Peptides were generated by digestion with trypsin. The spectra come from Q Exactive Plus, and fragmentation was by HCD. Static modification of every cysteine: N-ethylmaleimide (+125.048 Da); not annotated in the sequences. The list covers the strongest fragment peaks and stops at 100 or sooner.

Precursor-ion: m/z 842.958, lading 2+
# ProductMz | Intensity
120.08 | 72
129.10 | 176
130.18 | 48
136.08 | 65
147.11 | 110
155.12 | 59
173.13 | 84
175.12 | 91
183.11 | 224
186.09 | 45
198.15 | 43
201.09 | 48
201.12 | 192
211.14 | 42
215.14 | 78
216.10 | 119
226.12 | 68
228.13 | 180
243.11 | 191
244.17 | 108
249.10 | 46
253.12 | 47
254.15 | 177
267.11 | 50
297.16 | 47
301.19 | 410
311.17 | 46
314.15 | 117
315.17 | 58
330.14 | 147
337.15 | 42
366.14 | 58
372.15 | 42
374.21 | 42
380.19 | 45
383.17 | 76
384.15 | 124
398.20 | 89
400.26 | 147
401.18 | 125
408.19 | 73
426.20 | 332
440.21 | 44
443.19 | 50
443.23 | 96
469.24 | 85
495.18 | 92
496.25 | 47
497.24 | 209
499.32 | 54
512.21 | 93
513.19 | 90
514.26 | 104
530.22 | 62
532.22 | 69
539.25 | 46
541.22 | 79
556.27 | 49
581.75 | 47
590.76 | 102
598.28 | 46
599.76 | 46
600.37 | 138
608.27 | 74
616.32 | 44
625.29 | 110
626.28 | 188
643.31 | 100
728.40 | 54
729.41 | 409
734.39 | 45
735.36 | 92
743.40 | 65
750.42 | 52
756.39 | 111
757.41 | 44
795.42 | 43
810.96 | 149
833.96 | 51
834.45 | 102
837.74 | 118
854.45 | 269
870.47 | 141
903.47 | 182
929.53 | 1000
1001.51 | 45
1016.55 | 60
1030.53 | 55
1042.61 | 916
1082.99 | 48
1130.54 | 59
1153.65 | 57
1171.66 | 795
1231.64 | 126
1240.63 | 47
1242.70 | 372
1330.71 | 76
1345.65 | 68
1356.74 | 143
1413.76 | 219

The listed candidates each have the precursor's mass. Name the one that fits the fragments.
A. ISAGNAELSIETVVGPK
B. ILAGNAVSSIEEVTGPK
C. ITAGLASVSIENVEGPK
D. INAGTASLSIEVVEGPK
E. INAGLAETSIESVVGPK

Choice A, ISAGNAELSIETVVGPK. Totals of matched b and y ions: 18 for A, 3 for B, 4 for C, 6 for D and 7 for E.

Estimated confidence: very high
Fragment assignments: 129.10 -> y1-18; 147.11 -> y1; 173.13 -> a2; 183.11 -> b2-18; 186.09 -> internal NA; 201.09 -> internal AE; 201.12 -> b2; 216.10 -> internal SAG; 243.11 -> internal AGN; 244.17 -> y2; 254.15 -> b3-18; 301.19 -> y3; 311.17 -> b4-18; 314.15 -> internal AGNA; 330.14 -> internal SAGN; 372.15 -> internal GNAE; 400.26 -> y4; 426.20 -> b5-17; 443.23 -> b5; 496.25 -> b6-18; 497.24 -> b6-17; 499.32 -> y5; 514.26 -> b6; 600.37 -> y6; 625.29 -> b7-18; 626.28 -> b7-17; 643.31 -> b7; 728.40 -> a8; 729.41 -> y7; 734.39 -> y15-17^2; 756.39 -> b8; 833.96 -> precursor-18^2; 834.45 -> precursor-17^2; 929.53 -> y9; 1042.61 -> y10; 1153.65 -> y11-18; 1171.66 -> y11; 1242.70 -> y12; 1356.74 -> y13; 1413.76 -> y14